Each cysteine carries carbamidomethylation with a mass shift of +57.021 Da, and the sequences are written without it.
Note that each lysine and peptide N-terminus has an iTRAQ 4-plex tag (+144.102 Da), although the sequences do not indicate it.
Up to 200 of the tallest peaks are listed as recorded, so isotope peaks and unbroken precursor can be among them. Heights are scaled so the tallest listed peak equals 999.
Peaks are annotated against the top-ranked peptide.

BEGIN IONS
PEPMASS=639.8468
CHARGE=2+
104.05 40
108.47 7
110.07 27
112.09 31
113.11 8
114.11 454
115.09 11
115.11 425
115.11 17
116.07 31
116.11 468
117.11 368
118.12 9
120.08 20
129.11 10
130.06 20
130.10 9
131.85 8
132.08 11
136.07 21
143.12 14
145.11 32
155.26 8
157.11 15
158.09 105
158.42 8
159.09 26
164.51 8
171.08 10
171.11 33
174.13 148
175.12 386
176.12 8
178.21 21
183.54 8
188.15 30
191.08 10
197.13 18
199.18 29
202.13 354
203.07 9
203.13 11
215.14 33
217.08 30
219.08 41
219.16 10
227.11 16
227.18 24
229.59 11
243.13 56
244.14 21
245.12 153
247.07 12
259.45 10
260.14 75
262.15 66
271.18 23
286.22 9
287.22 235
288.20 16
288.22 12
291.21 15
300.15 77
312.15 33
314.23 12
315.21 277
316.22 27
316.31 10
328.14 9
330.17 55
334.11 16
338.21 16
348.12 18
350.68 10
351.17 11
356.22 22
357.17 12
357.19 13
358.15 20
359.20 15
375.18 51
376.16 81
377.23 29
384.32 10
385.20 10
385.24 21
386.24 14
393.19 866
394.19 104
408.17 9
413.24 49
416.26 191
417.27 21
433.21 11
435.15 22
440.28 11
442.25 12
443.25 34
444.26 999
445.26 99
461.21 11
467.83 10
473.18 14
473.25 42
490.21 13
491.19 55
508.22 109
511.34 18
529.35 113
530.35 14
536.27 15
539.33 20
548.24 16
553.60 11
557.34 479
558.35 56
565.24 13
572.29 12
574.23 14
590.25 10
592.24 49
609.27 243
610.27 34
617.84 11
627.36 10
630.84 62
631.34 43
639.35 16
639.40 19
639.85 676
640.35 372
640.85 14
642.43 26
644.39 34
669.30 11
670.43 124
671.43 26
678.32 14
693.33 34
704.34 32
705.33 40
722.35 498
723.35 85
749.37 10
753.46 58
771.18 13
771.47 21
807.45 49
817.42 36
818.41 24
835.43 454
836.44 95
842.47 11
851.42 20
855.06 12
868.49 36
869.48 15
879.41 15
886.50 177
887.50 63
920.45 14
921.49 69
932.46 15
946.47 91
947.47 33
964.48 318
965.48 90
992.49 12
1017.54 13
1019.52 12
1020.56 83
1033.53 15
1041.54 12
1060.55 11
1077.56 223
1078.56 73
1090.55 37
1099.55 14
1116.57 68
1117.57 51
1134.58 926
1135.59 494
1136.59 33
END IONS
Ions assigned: 444.26 is b3, 393.19 is y3, 639.85 is parent²⁺, 722.35 is y6, 557.34 is b4, 116.11 is reporter, 835.43 is y7, 114.11 is reporter, 115.11 is reporter, 175.12 is y1, 640.35 is parent²⁺+i, 117.11 is reporter, 202.13 is b1, 964.48 is y8, 315.21 is b2, 609.27 is y5, 287.22 is a2, 1077.56 is y9, 416.26 is a3, 886.50 is b7, 245.12 is y2-NH3, 174.13 is a1, 670.43 is b5, 529.35 is a4, 508.22 is y4, 158.09 is y1-NH3, 394.19 is y3+i, 445.26 is b3+i, 836.44 is y7+i, 946.47 is y8-H2O, 965.48 is y8+i, 723.35 is y6+i, 376.16 is y3-NH3, 1078.56 is y9+i, 262.15 is y2, 887.50 is b7+i, 630.84 is parent-H2O²⁺, 753.46 is b6-H2O, 558.35 is b4+i, 243.13 is int LE, 491.19 is y4-NH3, 330.17 is int LTD, 375.18 is y3-H2O, 592.24 is y5-NH3, 631.34 is parent-H2O²⁺+i, 219.08 is int MS, 705.33 is y6-NH3, 104.05 is imm. M, 868.49 is b7-H2O, 817.42 is y7-H2O, 610.27 is y5+i, 947.47 is y8-H2O+i, 312.15 is int LTD-H2O, 215.14 is int LT, 704.34 is y6-H2O, 145.11 is intact tag, 112.09 is imm. R-NH3, 217.08 is int TD, 199.18 is int IL-CO, 316.22 is b2+i, 642.43 is a5, 671.43 is b5+i, 818.41 is y7-NH3, 227.18 is int IL, 356.22 is int LEI, 435.15 is int TDMS, 417.27 is a3+i, 771.47 is b6, 244.14 is y2-H2O, 539.33 is b4-H2O, 197.13 is int LT-H2O, 348.12 is int TDM, 115.11 is reporter, 338.21 is int LEI-H2O, 334.11 is int DMS, 157.11 is y1-H2O, 530.35 is a4+i, 640.85 is parent²⁺+2i, 490.21 is y4-H2O, 1017.54 is b8, 247.07 is int DM, 288.22 is a2+i, 461.21 is int LTDM, 203.13 is b1+i, 129.11 is imm. R, 191.08 is int MS-CO, 118.12 is reporter+i, 176.12 is y1+i
Proposed sequence: GLEILTDMSR, very high, 99%
Precursor error: +1.5 ppm; Share of listed intensity explained: 78%; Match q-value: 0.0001; From protein: T-complex protein 1 subunit delta (Cct4, P80315); Neutral mass: 1277.679 Da

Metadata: Origin (species): Mus musculus. Recorded for this sample: material: sperm; itraq mix: Cmtm4 knockout and wild type. Digestion of the proteins employed trypsin. MS instrument: Q Exactive.